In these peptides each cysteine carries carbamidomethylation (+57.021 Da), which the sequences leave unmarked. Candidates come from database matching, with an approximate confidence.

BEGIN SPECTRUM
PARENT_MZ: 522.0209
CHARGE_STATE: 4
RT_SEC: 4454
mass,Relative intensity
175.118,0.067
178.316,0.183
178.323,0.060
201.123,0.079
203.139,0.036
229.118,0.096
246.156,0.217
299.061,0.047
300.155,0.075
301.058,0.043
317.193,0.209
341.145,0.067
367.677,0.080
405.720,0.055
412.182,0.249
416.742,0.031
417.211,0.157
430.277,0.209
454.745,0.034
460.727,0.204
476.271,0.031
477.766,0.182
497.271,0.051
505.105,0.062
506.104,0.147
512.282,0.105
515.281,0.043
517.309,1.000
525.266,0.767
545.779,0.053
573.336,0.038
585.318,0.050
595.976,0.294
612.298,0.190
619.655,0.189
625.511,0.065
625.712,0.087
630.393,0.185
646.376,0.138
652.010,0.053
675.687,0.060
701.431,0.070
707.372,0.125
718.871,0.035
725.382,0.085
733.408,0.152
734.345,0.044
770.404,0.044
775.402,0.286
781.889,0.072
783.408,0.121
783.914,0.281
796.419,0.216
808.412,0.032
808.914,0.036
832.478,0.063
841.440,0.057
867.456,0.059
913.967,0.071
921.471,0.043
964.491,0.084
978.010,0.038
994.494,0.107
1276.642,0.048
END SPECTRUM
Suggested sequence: DLAPGEAVYITEDGKLHTR (99%)
Formula: C91H145N25O31; Theoretical neutral mass: 2084.0538 Da; Precursor mass error: +0.3 ppm; Share of listed intensity explained: 17%; Bonds covered: 9 of 18; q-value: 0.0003; Observed mass: 2084.054 Da; Order taken from the database: P4-G5, E6-V8, I10-E12, D13-H17
Assigned peaks: y1 at 175.118; a2 at 201.123; b2 at 229.118; b3 at 300.155; z7 2+ at 405.720; y10 2+ at 585.318; y16 3+ at 595.976; y17 3+ at 619.655; z18 3+ at 652.010; y12-H2O 2+ at 707.372; c8 at 770.404; z14 2+ at 808.412; z14 2+ M+1 at 808.914; c17 2+ at 913.967; c18 2+ at 964.491; c12 at 1276.642

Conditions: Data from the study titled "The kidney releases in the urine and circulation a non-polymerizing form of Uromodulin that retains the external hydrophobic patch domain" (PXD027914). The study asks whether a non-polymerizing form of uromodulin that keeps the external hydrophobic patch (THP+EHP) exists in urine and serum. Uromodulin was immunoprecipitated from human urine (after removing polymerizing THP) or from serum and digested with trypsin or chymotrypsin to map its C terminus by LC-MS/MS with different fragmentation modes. Experimental condition: organism: Homo sapiens; method: Orbitrap Fusion Lumos, trypsin digest, EThcD. The proteins had been digested by trypsin. Ions fragmented via EThcD.